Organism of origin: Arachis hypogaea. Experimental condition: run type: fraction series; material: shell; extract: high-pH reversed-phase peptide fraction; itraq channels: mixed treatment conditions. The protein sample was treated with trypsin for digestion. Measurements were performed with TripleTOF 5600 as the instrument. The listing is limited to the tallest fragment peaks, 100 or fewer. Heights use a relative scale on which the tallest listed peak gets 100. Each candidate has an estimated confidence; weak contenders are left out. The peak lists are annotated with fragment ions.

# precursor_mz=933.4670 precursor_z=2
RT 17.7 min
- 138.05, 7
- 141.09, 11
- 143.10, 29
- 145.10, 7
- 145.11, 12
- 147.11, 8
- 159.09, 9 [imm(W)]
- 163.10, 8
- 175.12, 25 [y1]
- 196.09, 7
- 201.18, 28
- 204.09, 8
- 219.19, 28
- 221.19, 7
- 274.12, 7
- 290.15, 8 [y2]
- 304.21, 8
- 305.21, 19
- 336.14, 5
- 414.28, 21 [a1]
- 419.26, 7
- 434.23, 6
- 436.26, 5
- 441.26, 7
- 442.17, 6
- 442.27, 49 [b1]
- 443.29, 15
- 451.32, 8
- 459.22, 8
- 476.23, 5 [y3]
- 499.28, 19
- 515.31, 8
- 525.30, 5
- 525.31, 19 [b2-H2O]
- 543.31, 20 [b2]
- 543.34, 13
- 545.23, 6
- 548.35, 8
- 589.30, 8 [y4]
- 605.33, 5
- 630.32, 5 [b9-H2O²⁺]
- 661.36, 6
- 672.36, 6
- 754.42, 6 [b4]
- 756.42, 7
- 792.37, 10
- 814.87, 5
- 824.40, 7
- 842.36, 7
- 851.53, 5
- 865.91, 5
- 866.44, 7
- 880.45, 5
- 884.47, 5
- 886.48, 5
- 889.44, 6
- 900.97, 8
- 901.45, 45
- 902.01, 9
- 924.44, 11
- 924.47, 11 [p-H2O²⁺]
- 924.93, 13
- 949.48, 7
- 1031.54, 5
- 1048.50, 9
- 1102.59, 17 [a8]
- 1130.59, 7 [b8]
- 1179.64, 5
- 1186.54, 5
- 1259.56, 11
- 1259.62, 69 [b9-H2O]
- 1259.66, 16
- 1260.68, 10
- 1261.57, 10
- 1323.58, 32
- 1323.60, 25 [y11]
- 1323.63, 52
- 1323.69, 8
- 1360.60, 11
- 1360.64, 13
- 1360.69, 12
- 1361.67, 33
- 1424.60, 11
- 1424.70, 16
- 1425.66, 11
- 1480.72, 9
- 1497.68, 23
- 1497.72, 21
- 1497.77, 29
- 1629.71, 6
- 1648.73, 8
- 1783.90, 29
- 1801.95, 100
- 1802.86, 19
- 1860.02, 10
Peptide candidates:
  (itraq8)-HTPNYGGVM(ox)LWDR (99%)
PTMs: an iTRAQ 8-plex tag on the N-terminus and oxidation on M9
Molecular formula: C76[13C]7H124N23[15N]O23S
Calculated monoisotopic mass: 1864.9197 Da
Precursor error: -0.1 ppm
Matched intensity: 23%
Bond coverage: 8 of 12
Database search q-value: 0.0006